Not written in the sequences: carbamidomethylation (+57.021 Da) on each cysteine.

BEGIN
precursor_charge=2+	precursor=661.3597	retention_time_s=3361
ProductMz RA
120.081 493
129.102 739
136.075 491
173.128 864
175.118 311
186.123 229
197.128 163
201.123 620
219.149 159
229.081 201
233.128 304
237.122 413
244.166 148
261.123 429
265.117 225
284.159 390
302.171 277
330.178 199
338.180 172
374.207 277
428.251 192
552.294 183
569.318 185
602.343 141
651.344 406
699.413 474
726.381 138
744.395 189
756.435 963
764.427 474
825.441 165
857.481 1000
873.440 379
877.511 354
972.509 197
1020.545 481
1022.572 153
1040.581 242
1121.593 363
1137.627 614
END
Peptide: SLTYTGPINSLR - 0.99
Modifications: none
Theoretical neutral mass: 1320.7038 Da
Precursor mass error: +0.8 ppm
Intensity explained: 50%
Cleavages seen: 6 of 11
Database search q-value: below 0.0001
Protein match: DUF4729 domain-containing protein (100679314, A0A7M7GH38)
Location: 411-422
Species: Nasonia vitripennis
Precursor neutral mass: 1320.705 Da
Residues the ladder does not order: S1-L2, P7-L11
Peak labels: y8 857.481 | y7 756.435 | a2 173.128 | b2 201.123 | Imm-Y 136.075 | y9 1020.545 | y6 699.413 | int. TY-CO 237.122 | b3-H2O 284.159 | y10 1121.593 | y1 175.118 | b3 302.171 | int. TY 265.117 | int. INSL 428.251 | y10-H2O(2+) 552.294
Apparently also in the isolation window: GKPYLIALEYR [z=2] - b2 186.123 | y2 338.180 | y5 651.344 | y6 764.427 | y7 877.511 | y8 1040.581 | y9 1137.627

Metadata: Sample source (organism): Nasonia vitripennis. Proteolytic enzyme: trypsin. MS instrument: Q Exactive HF.